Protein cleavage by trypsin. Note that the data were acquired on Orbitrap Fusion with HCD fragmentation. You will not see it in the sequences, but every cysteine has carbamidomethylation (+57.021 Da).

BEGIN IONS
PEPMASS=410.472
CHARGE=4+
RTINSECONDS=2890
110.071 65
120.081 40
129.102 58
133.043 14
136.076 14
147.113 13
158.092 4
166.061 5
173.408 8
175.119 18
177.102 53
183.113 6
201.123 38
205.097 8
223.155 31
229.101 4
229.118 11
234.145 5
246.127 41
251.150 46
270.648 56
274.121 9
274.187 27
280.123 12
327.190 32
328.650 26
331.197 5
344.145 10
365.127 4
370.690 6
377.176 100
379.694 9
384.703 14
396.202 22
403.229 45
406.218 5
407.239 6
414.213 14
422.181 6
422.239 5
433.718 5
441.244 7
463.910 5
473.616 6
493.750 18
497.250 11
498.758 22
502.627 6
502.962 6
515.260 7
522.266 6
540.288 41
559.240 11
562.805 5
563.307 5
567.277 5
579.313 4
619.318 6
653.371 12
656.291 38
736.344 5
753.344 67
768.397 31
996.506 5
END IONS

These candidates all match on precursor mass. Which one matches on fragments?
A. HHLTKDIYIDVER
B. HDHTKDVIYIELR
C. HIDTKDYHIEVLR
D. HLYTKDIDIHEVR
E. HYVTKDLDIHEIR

Option: D; peptide: HLYTKDIDIHEVR.

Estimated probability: 99%
Assigned peaks: 175.119 = y1 | 274.187 = y2 | 403.229 = y3 | 540.288 = y4 | 270.648 = y4(2+) | 653.371 = y5 | 327.190 = y5(2+) | 768.397 = y6 | 384.703 = y6(2+) | 441.244 = y7(2+) | 996.506 = y8 | 498.758 = y8(2+) | 562.805 = y9(2+) | 251.150 = b2 | 414.213 = b3 | 515.260 = b4 | 379.694 = b6(2+) | 493.750 = b8(2+) | 158.092 = y1-NH3 | 396.202 = b3-H2O | 497.250 = b4-H2O | 370.690 = b6-H2O(2+) | 223.155 = a2 | 201.123 = internal DI-CO | 229.118 = internal DI | 344.145 = internal DID | 110.071 = imm(H) | 136.076 = imm(Y) | 563.307 = y9(2+) iso1
Further peaks fit a co-eluting peptide: GFCLPPHCSR (3+, m/z 410.86): 205.097 = b2 | 365.127 = b3 | 422.181 = y3 | 559.240 = y4 | 656.291 = y5 | 753.344 = y6